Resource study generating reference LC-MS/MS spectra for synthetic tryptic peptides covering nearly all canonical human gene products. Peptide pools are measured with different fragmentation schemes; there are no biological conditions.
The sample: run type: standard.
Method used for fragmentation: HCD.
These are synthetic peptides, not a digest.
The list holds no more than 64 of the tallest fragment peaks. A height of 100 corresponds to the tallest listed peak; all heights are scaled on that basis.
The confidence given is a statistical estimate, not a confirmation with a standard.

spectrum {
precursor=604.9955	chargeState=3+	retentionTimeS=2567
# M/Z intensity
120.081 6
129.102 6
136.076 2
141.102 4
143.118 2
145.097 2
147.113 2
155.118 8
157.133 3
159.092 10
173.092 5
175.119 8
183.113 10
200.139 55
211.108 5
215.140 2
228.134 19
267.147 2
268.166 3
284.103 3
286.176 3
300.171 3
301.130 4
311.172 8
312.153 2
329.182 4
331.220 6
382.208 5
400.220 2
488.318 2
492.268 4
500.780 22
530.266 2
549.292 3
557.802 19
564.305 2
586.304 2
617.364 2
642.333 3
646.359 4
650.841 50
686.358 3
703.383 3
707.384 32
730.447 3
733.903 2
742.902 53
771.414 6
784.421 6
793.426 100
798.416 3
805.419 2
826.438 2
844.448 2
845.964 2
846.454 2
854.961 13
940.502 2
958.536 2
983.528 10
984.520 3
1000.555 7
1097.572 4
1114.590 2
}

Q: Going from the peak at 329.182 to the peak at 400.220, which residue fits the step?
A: Gap of 71.038 observed, consistent with residue mass 71.037 for alanine (A).

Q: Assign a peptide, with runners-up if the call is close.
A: NLTALWNPSLGVSERR
Est. probability: 99%
Close rivals: n/a

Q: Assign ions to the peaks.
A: y14(2+) = 793.426, a2 = 200.139, y13(2+) = 742.902, y11(2+) = 650.841, y12(2+) = 707.384, y9(2+) = 500.780, b2 = 228.134, y10(2+) = 557.802, y9-NH3 = 983.528, W immonium = 159.092, y1 = 175.119, b3-H2O = 311.172, y9 = 1000.555, y2 = 331.220, y14-H2O(2+) = 784.421, internal TA = 173.092, b2-NH3 = 211.108, b4-H2O = 382.208, y9-NH3(2+) = 492.268, y5 = 646.359, b3 = 329.182, y10-NH3 = 1097.572, internal WN = 301.130, y10-NH3(2+) = 549.292, y6-NH3 = 686.358, internal LTA-H2O = 268.166, internal LTA = 286.176, y6 = 703.383, y11-NH3(2+) = 642.333, internal LW = 300.171, internal TA-CO = 145.097, b4 = 400.220, y10 = 1114.590, b3-NH3 = 312.153, internal LT = 215.140, y4-NH3 = 530.266, y13-H2O(2+) = 733.903

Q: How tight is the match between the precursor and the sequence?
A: Theoretical m/z = 604.9954, thus error = +0.2 ppm.